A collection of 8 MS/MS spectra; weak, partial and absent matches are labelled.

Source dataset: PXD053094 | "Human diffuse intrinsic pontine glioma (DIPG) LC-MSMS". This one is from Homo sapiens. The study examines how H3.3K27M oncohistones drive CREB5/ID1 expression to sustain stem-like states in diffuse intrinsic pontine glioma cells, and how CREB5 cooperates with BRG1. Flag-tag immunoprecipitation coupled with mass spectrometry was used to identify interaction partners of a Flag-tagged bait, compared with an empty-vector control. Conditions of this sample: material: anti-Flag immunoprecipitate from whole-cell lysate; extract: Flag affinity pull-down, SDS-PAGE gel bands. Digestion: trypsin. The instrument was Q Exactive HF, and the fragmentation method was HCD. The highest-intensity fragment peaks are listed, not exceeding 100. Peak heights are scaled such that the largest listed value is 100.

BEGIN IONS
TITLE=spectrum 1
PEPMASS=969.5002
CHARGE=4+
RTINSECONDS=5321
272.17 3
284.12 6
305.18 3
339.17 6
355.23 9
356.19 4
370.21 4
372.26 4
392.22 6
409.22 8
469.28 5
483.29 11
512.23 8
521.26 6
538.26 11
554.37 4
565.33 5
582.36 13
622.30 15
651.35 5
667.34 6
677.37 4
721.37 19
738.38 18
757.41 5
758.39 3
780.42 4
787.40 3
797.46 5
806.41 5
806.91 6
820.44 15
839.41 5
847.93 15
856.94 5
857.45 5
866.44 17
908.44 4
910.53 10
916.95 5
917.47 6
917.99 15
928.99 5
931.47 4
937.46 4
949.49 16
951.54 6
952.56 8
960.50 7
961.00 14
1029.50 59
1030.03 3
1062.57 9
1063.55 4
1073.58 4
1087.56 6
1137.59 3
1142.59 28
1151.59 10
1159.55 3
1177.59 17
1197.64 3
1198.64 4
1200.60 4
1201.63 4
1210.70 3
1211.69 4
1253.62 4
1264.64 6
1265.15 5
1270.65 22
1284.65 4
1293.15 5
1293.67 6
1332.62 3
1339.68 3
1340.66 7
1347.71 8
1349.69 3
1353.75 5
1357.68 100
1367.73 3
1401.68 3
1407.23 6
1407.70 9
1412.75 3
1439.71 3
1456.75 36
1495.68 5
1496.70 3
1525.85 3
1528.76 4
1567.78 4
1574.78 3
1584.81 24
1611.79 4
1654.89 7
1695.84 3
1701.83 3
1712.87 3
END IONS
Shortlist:
* SAVITEGVKPTLSELEKFEDQPEGIDLEVVTESTGK (confidence 0.99)
Source protein: Transcription elongation factor SPT5 (SUPT5H, O00267)
Cleavage: one end was not made by the enzyme
What each peak is: PEG internal at 284.12, y3+ at 305.18, y4+ at 392.22, PEGID internal at 512.23, y5+ at 521.26, y6+ at 622.30, y7+ at 721.37, b8+ at 757.41, y15++ at 787.40, y8+ at 820.44, y25+++ at 931.47, y9+ at 949.49, y10+ at 1062.57, b20++ at 1087.56, b21-H2O++ at 1142.59, b21++ at 1151.59, y11+ at 1177.59, b23++ at 1264.64, b24-NH3++ at 1284.65, b24++ at 1293.15, y13+ at 1347.71, b25++ at 1349.69, b26++ at 1407.23, b14+ at 1412.75, b15+ at 1525.85, b16+ at 1654.89, y16+ at 1701.83

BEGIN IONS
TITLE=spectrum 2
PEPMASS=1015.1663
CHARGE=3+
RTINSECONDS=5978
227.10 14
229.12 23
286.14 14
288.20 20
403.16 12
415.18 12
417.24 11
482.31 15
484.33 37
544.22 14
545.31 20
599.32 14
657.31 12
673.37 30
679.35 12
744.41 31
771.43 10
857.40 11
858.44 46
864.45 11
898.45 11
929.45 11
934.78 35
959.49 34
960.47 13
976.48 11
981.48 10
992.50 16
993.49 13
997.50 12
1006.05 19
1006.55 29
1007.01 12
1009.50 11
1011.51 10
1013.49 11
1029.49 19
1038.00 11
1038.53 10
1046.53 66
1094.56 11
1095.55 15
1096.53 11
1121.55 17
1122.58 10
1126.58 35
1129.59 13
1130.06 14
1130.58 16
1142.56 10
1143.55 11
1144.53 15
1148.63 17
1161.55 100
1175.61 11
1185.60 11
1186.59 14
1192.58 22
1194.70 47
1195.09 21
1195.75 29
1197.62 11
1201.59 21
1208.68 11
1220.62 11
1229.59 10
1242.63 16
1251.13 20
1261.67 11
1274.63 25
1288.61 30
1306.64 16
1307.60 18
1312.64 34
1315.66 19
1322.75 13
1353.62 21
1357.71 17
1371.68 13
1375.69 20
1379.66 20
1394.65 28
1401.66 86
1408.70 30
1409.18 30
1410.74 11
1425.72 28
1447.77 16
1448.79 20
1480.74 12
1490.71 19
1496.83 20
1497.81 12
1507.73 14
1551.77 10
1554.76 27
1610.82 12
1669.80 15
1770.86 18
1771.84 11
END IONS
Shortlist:
* LKPEC(pam)STEELLSILSDAEEYTDLPVR and a sodium ion in place of a proton (+21.982 Da), position not fixed by the fragments (confidence 0.40)
What each peak is: y4+ at 484.33, y8+ at 992.50, parent-NH3+++ at 1009.50, y9+ at 1121.55, y10+ at 1192.58, y21++ at 1201.59, y22++ at 1288.61, y11+ at 1307.60, y12+ at 1394.65, y24++ at 1401.66, y13-NH3+ at 1490.71, y13+ at 1507.73

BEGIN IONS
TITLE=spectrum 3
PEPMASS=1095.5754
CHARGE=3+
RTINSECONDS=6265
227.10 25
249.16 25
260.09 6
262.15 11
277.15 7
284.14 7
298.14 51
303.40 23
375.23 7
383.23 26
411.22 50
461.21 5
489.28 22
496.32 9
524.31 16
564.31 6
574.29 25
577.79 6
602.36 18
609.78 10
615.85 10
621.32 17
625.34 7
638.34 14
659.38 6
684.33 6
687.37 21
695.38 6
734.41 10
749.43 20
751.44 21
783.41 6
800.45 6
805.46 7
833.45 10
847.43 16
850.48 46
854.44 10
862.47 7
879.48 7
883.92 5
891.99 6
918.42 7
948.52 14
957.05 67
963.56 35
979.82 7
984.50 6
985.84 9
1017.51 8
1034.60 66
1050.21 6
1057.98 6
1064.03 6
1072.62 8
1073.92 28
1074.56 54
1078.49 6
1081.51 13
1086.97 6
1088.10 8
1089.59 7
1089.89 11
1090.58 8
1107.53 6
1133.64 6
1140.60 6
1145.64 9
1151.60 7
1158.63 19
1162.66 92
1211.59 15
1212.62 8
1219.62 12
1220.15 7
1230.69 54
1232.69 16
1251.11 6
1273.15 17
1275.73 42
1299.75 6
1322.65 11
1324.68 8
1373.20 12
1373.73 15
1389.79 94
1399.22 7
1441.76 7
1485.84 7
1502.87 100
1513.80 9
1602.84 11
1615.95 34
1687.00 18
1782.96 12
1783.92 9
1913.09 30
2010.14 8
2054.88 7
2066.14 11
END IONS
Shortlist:
* IRFPGFEPLTPWILDLLGHYAVM(ox)NN(deam)PTR (confidence 0.20)
* IRFPGFEPLTPWILDLLGHYAVM(ox)N(deam)NPTR (confidence 0.10)
What each peak is, taking the likeliest candidate: b7+ at 847.43, b15++ at 891.99, b16++ at 948.52, y18++ at 1064.03, parent-NH3+++ at 1089.89, b10+ at 1158.63, y21++ at 1219.62, b24++ at 1399.22, b12+ at 1441.76, b15+ at 1782.96, b18+ at 2066.14

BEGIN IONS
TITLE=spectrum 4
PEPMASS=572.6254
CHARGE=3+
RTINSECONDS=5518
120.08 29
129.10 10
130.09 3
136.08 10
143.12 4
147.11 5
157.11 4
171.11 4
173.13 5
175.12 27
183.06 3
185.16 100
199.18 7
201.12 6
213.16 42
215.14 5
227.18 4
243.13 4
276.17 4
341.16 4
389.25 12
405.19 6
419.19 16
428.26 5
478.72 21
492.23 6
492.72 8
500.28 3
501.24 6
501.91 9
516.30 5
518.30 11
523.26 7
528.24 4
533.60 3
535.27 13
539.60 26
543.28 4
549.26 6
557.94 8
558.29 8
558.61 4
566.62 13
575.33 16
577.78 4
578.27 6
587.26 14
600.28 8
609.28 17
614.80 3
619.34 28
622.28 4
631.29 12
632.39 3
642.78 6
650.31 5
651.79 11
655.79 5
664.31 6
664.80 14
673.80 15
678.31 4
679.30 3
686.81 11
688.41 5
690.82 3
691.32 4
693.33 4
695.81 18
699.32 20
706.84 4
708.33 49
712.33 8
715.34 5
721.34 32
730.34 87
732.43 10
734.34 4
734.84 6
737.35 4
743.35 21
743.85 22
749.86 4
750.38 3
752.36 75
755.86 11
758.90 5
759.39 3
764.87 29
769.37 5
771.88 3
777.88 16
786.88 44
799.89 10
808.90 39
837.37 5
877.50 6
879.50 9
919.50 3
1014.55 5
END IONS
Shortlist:
* VLLESEQFLTELTR and a calcium ion in place of two protons (+37.947 Da), position not fixed by the fragments (confidence 0.90)
Source protein: Signal recognition particle 14 kDa protein (SRP14, P37108)
What each peak is: imm F at 120.08, y1-H2O+ at 157.11, y1+ at 175.12, a2+ at 185.16, LL-CO internal at 199.18, b2+ at 213.16, LT internal at 215.14, LL internal at 227.18, LE internal at 243.13, y2+ at 276.17, y3+ at 389.25, y4-H2O+ at 500.28, y12+++ at 501.91, y4+ at 518.30, y13+++ at 539.60, parent-H2O+++ at 566.62, y5+ at 619.34, y10-H2O++ at 622.28, y10++ at 631.29, y11-H2O++ at 686.81, y11++ at 695.81, y6+ at 732.43, y12-H2O++ at 743.35, y12-NH3++ at 743.85, y12++ at 752.36, y13-H2O++ at 799.89, y13++ at 808.90, b7+ at 837.37, y7+ at 879.50

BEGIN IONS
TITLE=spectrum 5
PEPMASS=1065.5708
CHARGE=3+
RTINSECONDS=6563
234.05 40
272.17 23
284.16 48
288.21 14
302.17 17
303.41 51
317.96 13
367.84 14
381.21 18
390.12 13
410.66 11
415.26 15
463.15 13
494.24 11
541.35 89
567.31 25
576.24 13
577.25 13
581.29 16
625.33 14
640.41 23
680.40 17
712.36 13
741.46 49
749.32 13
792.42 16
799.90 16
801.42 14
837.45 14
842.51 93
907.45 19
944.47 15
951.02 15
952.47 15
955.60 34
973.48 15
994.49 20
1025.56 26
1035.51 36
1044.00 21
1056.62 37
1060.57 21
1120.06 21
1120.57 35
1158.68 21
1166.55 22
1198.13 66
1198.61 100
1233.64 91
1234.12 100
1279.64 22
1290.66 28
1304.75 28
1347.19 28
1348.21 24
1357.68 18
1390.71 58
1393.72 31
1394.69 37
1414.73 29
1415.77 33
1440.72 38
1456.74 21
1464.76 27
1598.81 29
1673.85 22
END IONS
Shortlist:
* STLLSNLAGVYSEVAAYEFTTLTTVPGVIR + a sodium ion in place of a proton (+21.982 Da) (site open) (confidence 0.90)
Source protein: Developmentally-regulated GTP-binding protein 1 (DRG1, Q9Y295)
What each peak is: b3-H2O+ at 284.16, y2+ at 288.21, b3+ at 302.17, b4+ at 415.26, y5+ at 541.35, y6+ at 640.41, y7+ at 741.46, y8+ at 842.51, y9+ at 955.60, y20++ at 1120.06, y20++ iso1 at 1120.57, y22++ at 1198.13, y23++ at 1233.64, y12+ at 1304.75, y25++ at 1347.19, b13+ at 1357.68, y26++ at 1390.71, y13-H2O+ at 1415.77, b14+ at 1456.74, b16+ at 1598.81

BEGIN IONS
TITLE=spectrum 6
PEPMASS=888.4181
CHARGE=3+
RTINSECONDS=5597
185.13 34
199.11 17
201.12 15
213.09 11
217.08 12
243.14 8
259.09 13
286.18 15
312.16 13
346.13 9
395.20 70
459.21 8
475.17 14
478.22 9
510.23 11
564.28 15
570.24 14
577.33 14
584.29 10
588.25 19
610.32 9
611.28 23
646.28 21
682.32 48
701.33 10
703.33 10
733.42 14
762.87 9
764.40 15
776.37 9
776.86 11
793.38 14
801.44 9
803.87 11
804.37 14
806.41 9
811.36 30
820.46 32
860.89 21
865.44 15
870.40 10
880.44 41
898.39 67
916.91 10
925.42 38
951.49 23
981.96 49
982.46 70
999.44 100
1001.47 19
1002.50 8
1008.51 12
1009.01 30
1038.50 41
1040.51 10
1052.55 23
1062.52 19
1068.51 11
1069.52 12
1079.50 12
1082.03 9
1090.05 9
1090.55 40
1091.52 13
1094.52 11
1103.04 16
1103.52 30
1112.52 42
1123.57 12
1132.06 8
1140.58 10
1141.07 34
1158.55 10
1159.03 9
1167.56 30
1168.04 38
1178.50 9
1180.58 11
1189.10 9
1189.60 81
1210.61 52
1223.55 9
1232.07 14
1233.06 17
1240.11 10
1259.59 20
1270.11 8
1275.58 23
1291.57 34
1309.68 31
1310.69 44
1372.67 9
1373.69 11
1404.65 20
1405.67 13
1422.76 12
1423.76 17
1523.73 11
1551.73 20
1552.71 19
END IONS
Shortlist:
* LSEEEILENPDLFLTSEATDYGR + a sodium ion in place of a proton (+21.982 Da) (site open) (confidence 0.90)
Source protein: Reticulocalbin-2 (RCN2, Q14257)
What each peak is: b2+ at 201.12, SE internal at 217.08, EI internal at 243.14, EE internal at 259.09, b3-H2O+ at 312.16, SEE internal at 346.13, y3+ at 395.20, b4+ at 459.21, SEEE internal at 475.17, y4+ at 510.23, b5-H2O+ at 570.24, b5+ at 588.25, y5+ at 611.28, y6+ at 682.32, b6+ at 701.33, y14++ at 803.87, y14++ iso1 at 804.37, y7+ at 811.36, y15++ at 860.89, y8+ at 898.39, y16-NH3++ at 916.91, y16++ at 925.42, y17++ at 981.96, y17++ iso1 at 982.46, y9+ at 999.44, y18++ at 1038.50, y10-H2O+ at 1094.52, y19++ at 1103.04, y10+ at 1112.52, y20-H2O++ at 1158.55, y20-NH3++ at 1159.03, y20++ at 1167.56, y21-NH3++ at 1223.55, y21++ at 1232.07, y11+ at 1259.59, y22++ at 1275.58, b11+ at 1291.57, y12+ at 1372.67, b12+ at 1404.65, a13+ at 1523.73, b13+ at 1551.73

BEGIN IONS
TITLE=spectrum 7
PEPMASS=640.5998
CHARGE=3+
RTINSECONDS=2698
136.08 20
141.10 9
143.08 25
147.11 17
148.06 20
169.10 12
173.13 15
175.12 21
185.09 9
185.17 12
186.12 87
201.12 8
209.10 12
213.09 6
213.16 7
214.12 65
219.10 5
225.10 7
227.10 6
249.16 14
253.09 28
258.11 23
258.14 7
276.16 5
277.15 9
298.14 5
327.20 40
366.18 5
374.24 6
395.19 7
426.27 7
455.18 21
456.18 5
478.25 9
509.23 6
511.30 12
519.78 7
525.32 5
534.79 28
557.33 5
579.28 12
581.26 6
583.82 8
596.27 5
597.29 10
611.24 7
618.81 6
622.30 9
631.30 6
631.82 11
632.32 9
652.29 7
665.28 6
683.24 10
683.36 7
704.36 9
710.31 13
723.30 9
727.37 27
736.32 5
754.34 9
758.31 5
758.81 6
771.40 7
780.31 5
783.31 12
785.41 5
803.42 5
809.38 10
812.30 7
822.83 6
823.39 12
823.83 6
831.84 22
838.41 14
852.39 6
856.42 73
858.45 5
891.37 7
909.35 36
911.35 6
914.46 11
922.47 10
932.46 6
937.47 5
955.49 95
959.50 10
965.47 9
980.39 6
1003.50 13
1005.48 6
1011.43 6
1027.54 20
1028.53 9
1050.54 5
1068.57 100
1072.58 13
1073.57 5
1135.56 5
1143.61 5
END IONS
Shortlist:
* AADPPAENSSAPEAEQGGAE with a sodium ion in place of a proton (+21.982 Da); the site is not settled (confidence 0.40)
What each peak is: b2+ at 143.08, y1+ at 148.06, y2+ at 219.10, b3+ at 258.11, b7+ at 652.29, y8+ at 812.30, y9+ at 909.35, y10+ at 980.39, b11+ at 1011.43

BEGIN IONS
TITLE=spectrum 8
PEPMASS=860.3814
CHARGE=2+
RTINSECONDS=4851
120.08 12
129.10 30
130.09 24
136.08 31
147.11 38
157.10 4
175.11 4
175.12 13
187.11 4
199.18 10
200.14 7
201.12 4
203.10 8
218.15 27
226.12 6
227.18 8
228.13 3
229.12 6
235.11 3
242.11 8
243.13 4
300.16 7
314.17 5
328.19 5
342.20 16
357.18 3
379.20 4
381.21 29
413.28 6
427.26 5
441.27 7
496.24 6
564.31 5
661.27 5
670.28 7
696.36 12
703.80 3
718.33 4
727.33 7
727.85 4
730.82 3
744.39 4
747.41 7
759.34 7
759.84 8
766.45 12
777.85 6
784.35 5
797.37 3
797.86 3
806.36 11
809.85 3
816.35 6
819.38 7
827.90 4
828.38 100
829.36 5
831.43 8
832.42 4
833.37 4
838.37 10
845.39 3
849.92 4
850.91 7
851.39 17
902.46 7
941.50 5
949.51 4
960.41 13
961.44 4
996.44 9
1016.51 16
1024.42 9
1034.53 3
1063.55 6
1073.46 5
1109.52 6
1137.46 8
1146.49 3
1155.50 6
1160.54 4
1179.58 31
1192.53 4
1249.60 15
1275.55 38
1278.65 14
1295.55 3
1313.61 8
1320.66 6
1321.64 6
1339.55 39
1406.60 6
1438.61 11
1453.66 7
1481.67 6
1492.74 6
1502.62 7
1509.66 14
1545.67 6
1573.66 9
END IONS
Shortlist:
* TTGFGM(ox)IYDSLDYAK with a sodium ion in place of a proton (+21.982 Da); the site is not settled (confidence 0.90)
Source protein: Small ribosomal subunit protein eS24 (RPS24, P62847)
What each peak is: imm F at 120.08, y1-H2O+ at 129.10, y1-NH3+ at 130.09, imm Y at 136.08, y1+ at 147.11, y2-H2O+ at 200.14, y2-NH3+ at 201.12, b2+ at 203.10, y2+ at 218.15, b3-H2O+ at 242.11, y3+ at 381.21, y4+ at 496.24, y6+ at 696.36, y13-CH4SO++ at 727.33, y12++ at 730.82, y13++ at 759.34, y14++ at 809.85, parent-CH4SO++ at 828.38, y7+ at 833.37, b9-CH4SO+ at 960.41, y8+ at 996.44, b9+ at 1024.42, y9+ at 1109.52, b12-CH4SO+ at 1275.55, b12+ at 1339.55, b13-CH4SO+ at 1438.61, y13-CH4SO+ at 1453.66, b13+ at 1502.62, b14-CH4SO+ at 1509.66, b14+ at 1573.66